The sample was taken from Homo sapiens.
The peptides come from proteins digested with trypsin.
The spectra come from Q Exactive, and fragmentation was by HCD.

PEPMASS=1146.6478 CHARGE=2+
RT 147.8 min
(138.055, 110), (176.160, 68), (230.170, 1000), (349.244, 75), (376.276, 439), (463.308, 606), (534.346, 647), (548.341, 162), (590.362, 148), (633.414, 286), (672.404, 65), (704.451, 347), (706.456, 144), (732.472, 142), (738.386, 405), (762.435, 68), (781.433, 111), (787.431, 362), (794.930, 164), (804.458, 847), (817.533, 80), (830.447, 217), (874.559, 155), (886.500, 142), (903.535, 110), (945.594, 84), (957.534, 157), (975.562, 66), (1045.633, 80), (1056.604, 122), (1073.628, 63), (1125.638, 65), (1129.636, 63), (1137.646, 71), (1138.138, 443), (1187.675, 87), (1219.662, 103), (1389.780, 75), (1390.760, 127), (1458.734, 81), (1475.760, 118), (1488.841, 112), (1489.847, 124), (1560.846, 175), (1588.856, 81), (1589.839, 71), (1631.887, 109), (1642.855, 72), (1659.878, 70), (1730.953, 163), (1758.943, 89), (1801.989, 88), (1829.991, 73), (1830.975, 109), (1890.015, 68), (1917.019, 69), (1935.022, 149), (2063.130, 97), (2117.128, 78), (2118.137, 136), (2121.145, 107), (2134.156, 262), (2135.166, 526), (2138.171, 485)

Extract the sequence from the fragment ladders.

The precursor ion at m/z 1146.6478 carries charge 2+, so its neutral mass is 2291.281 Da.

y ladder from the C-terminus, baseline water + proton = 19.018:
y1 376.276: +357.258 = K(+229.16)
y2 463.308: +87.032 = S
y3 534.346: +71.038 = A
y4 633.414: +99.068 = V
y5 704.451: +71.037 = A
y6 817.533: +113.082 = L/I
y7 874.559: +57.026 = G
y8 945.594: +71.035 = A
y10 1219.662: +274.068 = possibly C(+57.02) + N
y12 1389.780: +170.118 = possibly A + V, or G + L/I
y13 1488.841: +99.061 = V
Last y -> MH+ (whole peptide): 803.45 = a gap of unknown composition

b-ion ladder, read starting at the N-terminus, from a single proton (1.007):
b? 590.362: +589.355 = a gap of unknown composition
b? 804.458: +214.096 = possibly D + V
b? 903.535: +99.077 = V
b? 1073.628: +170.093 = possibly A + V, or G + L/I
b? 1187.675: +114.047 = N
b? 1475.760: +288.085 = possibly C(+57.02) + Q
b? 1588.856: +113.096 = L/I
b? 1659.878: +71.022 = A
b? 1758.943: +99.065 = V
b? 1829.991: +71.048 = A
b? 1917.019: +87.028 = S
Last b ion to MH+ minus water: 357.26 = K(+229.16)

Given the precursor mass, the b ion at 1187.675 and the y ion at 945.594 break bonds that are 160.03 apart: C(+57.02)

Putting the steps together: [589.355 Da][214.096 Da]V[170.093 Da]NC[+57.0215]AGLAVASK[+229.1629]. This is not a full sequence. Read L as L or I.

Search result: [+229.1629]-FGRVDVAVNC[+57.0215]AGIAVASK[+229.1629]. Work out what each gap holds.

Gap 589.355 -> [+229.1629]-FGR (589.354)
Gap 214.096 -> VD (214.095)
Gap 170.093 -> AV (170.106)
Its calculated mass is 2291.283 Da, and the precursor gives 2291.281.

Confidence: 99%
Matched peaks:
376.276,y1+
463.308,y2+
534.346,y3+
633.414,y4+
704.451,y5+
817.533,y6+
874.559,y7+
945.594,y8+
1219.662,y10+
1389.780,y12+
1488.841,y13+
590.362,b3+
804.458,b5+
903.535,b6+
1073.628,b8+
1187.675,b9+
1475.760,b12+
738.386,b12++
1588.856,b13+
794.930,b13++
1659.878,b14+
830.447,b14++
1758.943,b15+
1829.991,b16+
1917.019,b17+
672.404,b4-NH3+
787.431,b5-NH3+
886.500,b6-NH3+
957.534,b7-NH3+
1056.604,b8-NH3+
1458.734,b12-NH3+
1642.855,b14-NH3+
349.244,a1+
1045.633,a8+
1560.846,a13+
1631.887,a14+
1730.953,a15+
1801.989,a16+
1137.646,precursor-H2O++
1138.138,precursor-NH3++
230.170,whole tag
1489.847,y13+ M+1